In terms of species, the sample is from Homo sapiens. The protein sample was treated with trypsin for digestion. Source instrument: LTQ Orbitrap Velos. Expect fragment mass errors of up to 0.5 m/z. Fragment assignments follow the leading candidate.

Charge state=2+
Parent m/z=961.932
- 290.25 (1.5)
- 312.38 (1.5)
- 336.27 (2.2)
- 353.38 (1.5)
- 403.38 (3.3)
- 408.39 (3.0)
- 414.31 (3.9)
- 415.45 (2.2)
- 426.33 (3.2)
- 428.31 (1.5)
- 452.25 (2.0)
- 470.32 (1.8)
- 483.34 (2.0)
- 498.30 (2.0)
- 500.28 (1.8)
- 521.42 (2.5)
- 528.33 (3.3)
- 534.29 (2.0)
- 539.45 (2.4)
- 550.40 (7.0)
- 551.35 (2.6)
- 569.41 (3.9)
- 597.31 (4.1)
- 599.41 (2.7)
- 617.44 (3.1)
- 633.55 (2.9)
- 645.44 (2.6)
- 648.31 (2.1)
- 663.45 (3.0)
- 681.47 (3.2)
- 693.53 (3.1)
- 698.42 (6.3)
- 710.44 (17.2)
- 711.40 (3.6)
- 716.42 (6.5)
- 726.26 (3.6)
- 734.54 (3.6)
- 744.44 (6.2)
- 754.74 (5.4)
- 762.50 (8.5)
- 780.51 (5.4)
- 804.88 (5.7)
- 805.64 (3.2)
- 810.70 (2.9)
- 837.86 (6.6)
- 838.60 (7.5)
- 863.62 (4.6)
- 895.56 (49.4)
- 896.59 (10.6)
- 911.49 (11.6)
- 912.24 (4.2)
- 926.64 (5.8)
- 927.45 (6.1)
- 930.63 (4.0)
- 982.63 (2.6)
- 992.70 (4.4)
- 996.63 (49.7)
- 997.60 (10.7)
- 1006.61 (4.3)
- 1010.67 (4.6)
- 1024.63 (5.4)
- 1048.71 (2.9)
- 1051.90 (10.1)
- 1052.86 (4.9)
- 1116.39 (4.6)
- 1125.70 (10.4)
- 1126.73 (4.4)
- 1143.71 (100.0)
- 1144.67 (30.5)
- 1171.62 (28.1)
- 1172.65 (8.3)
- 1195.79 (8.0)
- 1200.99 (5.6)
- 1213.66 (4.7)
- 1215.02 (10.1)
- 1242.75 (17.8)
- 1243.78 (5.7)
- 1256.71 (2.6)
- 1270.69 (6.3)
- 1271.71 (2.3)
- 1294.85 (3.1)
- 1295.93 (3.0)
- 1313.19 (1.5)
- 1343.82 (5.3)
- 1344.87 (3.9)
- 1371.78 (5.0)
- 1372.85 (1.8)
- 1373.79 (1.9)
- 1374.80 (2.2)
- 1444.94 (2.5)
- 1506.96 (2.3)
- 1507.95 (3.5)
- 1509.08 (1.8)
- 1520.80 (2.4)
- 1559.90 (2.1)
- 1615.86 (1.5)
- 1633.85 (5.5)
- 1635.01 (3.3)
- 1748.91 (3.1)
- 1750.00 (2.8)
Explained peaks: 290.25 [y2], 403.38 [y3], 550.40 [y4], 551.35 [y4 13C], 663.45 [b6-H2O], 681.47 [b6], 693.53 [y5-NH3], 710.44 [y5], 711.40 [y5 13C], 762.50 [b7-H2O], 780.51 [b7], 838.60 [y6], 895.56 [y7], 896.59 [y7 13C], 996.63 [y8], 997.60 [y8 13C], 1010.67 [b9-H2O], 1125.70 [y9-H2O], 1143.71 [y9], 1144.67 [y9 13C], 1195.79 [b11-H2O], 1213.66 [b11], 1242.75 [y10], 1243.78 [y10 13C], 1343.82 [y11], 1344.87 [y11 13C], 1373.79 [b12], 1444.94 [y12], 1520.80 [b13], 1615.86 [b14-H2O], 1633.85 [b14], 1635.01 [b14 13C], 1748.91 [b15], 1750.00 [b15 13C]
Best match: (fo)-FSESTTVFTGQC(cam)FIDR
Match probability: 35%
Runners-up: FSESTT(fo)VFTGQC(cam)FIDR (prob. 30%); FSES(fo)TTVFTGQC(cam)FIDR (prob. 15%); FS(fo)ESTTVFTGQC(cam)FIDR (prob. 5%)
These differ only in where the modification sits.
Source protein: Avidin (AVD, P02701)
Protein positions: 96-111
Organism: Gallus gallus
Observed mass: 1921.849 Da